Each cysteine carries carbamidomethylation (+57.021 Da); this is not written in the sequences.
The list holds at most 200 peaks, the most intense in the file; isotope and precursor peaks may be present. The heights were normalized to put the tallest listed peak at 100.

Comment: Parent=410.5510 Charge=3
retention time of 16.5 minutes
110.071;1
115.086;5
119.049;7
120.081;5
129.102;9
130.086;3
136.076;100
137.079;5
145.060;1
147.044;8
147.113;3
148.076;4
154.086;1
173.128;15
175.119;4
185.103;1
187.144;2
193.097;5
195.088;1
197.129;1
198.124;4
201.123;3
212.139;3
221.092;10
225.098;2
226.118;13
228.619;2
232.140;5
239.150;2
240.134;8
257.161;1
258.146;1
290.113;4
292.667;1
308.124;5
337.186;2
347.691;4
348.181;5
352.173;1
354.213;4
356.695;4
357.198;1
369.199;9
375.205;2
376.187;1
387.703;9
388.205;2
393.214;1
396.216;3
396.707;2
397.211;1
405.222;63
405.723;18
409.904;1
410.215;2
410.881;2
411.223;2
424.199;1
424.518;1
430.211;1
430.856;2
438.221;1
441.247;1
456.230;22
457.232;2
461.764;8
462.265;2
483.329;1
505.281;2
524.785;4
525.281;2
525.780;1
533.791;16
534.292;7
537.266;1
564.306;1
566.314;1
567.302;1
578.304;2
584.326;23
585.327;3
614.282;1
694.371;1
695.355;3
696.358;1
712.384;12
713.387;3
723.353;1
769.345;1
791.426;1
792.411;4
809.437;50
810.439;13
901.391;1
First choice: YGSLPQKSHGR (confidence 99%)
Mass error: -0.1 ppm; Intensity explained: 85%; Backbone bonds with an ion: 10 of 10; From protein: Myelin basic protein (MBP, P02686); Residues: 203-213; Taxon: Homo sapiens; Precursor neutral mass: 1228.631 Da; Order taken from the database: none
Annotation:
175.119  y1
232.140  y2
369.199  y3
185.103  y3^2
456.230  y4
228.619  y4^2
584.326  y5
292.667  y5^2
712.384  y6
356.695  y6^2
809.437  y7
405.222  y7^2
461.764  y8^2
505.281  y9^2
337.186  y9^3
533.791  y10^2
221.092  b2
308.124  b3
352.173  y3-17
438.221  y4-18
566.314  y5-18
567.302  y5-17
694.371  y6-18
695.355  y6-17
347.691  y6-18^2
348.181  y6-17^2
791.426  y7-18
792.411  y7-17
396.216  y7-18^2
396.707  y7-17^2
524.785  y10-18^2
290.113  b3-18
193.097  a2
145.060  int. GS
173.128  int. SL-28
195.088  int. HG
198.124  int. PQ-28
201.123  int. SL
225.098  int. SH
226.118  int. PQ
240.134  int. GSL-18
257.161  int. QK
258.146  int. GSL
354.213  int. PQK
410.215  int. KSHG
441.247  int. PQKS
578.304  int. PQKSH
110.071  Imm-H
136.076  Imm-Y
137.079  Imm-Y 13C
357.198  y6^2 13C
397.211  y7-17^2 13C
405.723  y7^2 13C
457.232  y4 13C
462.265  y8^2 13C
534.292  y10^2 13C
585.327  y5 13C
696.358  y6-17 13C
713.387  y6 13C
810.439  y7 13C

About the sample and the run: Sample species: Homo sapiens. The sample: clinical group: histologically normal; time: adult; material: spinal cord; extract: basic reversed-phase peptide fractionation; method: basic reversed-phase fractionation, LTQ Orbitrap Elite; fraction: 05. Fragmented by HCD.